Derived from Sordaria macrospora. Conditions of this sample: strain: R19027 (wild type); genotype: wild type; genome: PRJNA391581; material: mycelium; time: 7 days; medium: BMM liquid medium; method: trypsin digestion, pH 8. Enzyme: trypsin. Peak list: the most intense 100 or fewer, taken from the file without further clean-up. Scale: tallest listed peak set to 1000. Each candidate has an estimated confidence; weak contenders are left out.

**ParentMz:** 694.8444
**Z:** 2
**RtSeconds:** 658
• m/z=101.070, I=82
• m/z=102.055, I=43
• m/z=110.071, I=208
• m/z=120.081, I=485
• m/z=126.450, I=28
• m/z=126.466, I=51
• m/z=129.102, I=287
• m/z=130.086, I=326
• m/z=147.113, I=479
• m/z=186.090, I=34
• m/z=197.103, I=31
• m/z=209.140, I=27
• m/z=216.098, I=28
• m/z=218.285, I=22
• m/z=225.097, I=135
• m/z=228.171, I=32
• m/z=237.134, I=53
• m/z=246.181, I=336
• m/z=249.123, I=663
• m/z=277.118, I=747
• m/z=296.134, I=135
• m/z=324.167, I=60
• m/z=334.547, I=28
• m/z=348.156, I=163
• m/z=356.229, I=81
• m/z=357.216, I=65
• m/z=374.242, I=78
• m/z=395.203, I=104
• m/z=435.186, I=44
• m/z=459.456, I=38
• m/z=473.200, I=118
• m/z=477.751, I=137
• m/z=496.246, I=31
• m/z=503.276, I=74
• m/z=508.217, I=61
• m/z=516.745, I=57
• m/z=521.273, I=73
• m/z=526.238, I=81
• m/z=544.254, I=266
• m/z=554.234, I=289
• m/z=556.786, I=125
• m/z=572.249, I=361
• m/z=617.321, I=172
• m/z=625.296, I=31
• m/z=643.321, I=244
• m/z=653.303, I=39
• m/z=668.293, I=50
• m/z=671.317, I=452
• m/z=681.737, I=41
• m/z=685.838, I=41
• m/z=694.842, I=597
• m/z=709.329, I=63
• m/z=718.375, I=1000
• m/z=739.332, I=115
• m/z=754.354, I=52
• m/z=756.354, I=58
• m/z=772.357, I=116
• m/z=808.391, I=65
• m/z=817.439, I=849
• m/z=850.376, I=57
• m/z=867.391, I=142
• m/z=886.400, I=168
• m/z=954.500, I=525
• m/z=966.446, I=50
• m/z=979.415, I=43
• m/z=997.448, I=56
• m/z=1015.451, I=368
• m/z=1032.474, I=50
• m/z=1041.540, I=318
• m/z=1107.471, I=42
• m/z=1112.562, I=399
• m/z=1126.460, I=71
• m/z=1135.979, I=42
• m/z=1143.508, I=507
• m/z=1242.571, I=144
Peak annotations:
ion	m/z
Q immonium	101.070
E immonium	102.055
H immonium	110.071
F immonium	120.081
y1-18	129.102
y1-17	130.086
y1	147.113
int(SH-28)	197.103
int(HV-28)	209.140
int(TN)	216.098
int(SH)	225.097
y2-18	228.171
int(HV)	237.134
y2	246.181
a2	249.123
b2	277.118
int(ASH)	296.134
int(SHV)	324.167
b3	348.156
y3-18	356.229
y3-17	357.216
y3	374.242
int(ASHV)	395.203
b4	435.186
int(TNEQ)	473.200
y8^2	477.751
y4	503.276
y9^2	521.273
a5	544.254
b5-18	554.234
y10^2	556.786
b5	572.249
y5	617.321
a6	643.321
b6-18	653.303
b6	671.317
prec-18^2	685.838
prec^2	694.842
y6	718.375
b7-18	754.354
b7	772.357
y7	817.439
b8	886.400
y8	954.500
b9-18	997.448
b9	1015.451
y9	1041.540
y10	1112.562
b10-17	1126.460
b10	1143.508
b11	1242.571
Best candidate: FEASHVTNEQVK
P(correct): 99%
Chemical formula: C60H93N17O21
Precursor error: +0.8 ppm
Matched intensity: 91%
Backbone bonds with an ion: 10 of 11
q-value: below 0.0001
Protein: Catalase (SMACR_06468, A0A8S8ZN54)
Organism: Sordaria macrospora
Measured neutral mass: 1387.674 Da
Order not fixed by the main ion series: F1-E2